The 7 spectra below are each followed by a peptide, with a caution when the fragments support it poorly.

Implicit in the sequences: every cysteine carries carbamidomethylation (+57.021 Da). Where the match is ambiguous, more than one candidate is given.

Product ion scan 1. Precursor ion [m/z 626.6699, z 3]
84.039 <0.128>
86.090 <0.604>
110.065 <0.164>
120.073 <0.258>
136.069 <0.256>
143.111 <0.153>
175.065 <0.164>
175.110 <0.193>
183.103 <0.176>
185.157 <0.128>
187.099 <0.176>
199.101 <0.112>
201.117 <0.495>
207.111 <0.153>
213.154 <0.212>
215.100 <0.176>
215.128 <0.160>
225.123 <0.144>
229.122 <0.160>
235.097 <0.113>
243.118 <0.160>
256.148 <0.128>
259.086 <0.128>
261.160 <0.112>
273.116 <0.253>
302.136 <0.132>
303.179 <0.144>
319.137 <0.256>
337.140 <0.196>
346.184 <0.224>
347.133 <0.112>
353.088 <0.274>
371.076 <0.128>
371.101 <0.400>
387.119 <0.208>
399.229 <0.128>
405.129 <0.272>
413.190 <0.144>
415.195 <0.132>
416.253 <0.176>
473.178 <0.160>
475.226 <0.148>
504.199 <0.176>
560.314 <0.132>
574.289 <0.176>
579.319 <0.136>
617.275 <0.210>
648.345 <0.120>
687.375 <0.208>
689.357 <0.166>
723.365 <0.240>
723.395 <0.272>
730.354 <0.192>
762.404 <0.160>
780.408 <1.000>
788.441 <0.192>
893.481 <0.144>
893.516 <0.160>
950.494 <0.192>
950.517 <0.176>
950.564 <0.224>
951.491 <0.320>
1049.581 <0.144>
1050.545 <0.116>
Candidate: SDSDVLLVVGIGGSYLGAR (confidence 0.99)
Modifications: none | Share of listed intensity explained: 28% | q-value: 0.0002 | Taxon: Bacillus subtilis
Fragment matches: 302.14 -> int. SDV, 303.18 -> y3+, 387.12 -> b4-H2O+, 399.23 -> y4-NH3+, 405.13 -> b4+, 504.20 -> b5+, 579.32 -> y5+, 617.28 -> b6+, 648.35 -> y6-H2O+, 723.37 -> y7+, 730.35 -> b7+, 762.40 -> y8-H2O+, 780.41 -> y8+, 893.48 -> y9+, 950.49 -> y10+, 1049.58 -> y11+

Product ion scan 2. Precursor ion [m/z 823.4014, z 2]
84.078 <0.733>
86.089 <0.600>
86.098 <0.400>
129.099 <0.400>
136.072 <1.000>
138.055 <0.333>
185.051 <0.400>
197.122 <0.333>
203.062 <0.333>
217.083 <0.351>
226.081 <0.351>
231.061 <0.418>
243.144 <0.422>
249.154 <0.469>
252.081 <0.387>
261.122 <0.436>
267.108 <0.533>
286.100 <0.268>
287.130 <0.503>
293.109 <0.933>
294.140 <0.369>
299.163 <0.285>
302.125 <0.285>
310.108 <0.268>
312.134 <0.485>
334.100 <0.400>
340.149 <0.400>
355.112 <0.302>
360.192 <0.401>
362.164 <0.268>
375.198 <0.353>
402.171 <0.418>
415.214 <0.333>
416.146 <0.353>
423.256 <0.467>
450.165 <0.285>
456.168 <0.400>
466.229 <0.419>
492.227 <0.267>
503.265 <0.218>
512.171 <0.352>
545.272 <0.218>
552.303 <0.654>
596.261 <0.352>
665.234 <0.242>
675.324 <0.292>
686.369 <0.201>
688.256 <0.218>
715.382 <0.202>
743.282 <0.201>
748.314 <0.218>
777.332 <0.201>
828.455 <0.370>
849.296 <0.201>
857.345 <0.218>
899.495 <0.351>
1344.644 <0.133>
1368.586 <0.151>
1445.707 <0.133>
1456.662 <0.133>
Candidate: LSDSETNALYEYLK (confidence 0.90)
Modifications: none | Share of listed intensity explained: 13% | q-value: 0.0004 | Taxon: Bacillus subtilis
Fragment matches: 86.10 -> Imm-L/I, 423.26 -> y3+, 552.30 -> y4+, 715.38 -> y5+, 828.46 -> y6+, 899.50 -> y7+, 1368.59 -> b12-H2O+, 1445.71 -> y12+

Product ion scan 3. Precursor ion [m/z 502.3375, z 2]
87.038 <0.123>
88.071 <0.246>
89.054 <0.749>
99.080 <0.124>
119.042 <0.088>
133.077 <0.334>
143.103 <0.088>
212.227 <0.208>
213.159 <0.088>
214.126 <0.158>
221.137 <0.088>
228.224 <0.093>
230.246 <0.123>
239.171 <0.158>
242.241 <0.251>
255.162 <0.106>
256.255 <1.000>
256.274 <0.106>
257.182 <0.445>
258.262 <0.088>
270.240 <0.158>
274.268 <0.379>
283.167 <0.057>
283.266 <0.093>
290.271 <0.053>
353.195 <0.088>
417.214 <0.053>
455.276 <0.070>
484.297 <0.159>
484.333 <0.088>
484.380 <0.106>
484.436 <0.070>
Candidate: not identified

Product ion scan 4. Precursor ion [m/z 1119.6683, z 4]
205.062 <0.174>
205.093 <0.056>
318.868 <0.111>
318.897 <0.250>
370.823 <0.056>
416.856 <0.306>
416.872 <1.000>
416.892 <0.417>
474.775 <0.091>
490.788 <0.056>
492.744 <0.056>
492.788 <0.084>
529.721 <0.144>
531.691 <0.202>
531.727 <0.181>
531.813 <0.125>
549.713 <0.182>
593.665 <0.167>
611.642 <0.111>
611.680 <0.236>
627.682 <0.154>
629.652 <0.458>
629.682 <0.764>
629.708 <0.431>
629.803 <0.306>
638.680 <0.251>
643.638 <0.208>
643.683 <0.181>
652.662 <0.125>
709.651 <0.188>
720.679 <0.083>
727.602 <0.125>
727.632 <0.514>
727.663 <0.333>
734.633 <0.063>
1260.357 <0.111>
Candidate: no confident match

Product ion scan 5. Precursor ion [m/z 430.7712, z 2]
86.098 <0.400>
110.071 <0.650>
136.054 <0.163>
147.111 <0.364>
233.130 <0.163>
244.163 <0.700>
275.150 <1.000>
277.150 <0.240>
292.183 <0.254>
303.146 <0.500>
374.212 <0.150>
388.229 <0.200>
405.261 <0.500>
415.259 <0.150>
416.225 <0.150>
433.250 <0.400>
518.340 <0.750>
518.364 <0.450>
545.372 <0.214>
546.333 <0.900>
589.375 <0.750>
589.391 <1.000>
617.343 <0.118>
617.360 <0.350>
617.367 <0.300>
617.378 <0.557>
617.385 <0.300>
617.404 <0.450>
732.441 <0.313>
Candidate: RYILAPK (confidence 0.65)
Fragment matches: 147.11 -> y1+, 244.16 -> y2+, 416.23 -> b3-NH3+, 433.25 -> b3+, 518.34 -> a4+, 546.33 -> b4+, 589.38 -> a5+, 617.37 -> b5+

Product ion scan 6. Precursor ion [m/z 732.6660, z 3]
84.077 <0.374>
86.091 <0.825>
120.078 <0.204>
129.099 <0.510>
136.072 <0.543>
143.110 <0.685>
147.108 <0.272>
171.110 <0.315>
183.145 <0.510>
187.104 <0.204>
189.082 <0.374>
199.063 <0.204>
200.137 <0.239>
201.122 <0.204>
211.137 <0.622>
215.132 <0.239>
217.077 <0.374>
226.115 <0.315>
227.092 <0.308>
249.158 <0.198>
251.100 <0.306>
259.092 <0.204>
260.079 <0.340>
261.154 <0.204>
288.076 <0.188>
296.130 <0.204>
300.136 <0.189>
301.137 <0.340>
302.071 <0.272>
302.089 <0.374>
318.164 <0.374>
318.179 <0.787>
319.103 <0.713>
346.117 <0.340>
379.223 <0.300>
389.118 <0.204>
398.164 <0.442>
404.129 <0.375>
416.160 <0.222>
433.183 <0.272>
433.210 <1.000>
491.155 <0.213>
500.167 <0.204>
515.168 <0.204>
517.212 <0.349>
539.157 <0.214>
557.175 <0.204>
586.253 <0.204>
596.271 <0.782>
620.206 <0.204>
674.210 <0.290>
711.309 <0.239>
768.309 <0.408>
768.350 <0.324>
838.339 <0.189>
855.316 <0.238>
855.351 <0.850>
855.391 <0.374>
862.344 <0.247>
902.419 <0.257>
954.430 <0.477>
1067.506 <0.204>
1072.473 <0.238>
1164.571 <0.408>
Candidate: none found

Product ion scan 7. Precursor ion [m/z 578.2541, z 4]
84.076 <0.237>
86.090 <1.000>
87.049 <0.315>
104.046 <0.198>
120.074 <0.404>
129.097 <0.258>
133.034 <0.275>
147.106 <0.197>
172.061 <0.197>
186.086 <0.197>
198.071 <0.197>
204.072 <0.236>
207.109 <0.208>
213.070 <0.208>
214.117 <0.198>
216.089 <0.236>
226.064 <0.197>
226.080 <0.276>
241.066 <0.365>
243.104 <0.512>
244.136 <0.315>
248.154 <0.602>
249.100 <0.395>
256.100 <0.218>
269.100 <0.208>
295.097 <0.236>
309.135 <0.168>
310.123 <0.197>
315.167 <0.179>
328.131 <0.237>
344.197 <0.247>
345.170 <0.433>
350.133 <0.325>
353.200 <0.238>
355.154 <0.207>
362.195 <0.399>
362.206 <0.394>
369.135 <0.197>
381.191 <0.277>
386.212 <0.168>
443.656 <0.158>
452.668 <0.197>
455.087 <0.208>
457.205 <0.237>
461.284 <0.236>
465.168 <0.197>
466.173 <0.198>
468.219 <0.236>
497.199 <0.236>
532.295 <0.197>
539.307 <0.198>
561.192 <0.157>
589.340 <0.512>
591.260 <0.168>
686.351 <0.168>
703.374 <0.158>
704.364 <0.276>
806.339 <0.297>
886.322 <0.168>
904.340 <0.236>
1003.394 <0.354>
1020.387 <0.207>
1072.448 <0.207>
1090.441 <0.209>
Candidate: no confident match

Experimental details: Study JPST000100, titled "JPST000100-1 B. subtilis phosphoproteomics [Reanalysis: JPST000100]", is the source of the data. Origin (species): Bacillus subtilis. Experimental condition: extract: phosphopeptide enrichment. enzyme=trypsin. The peptides were measured on TripleTOF 5600.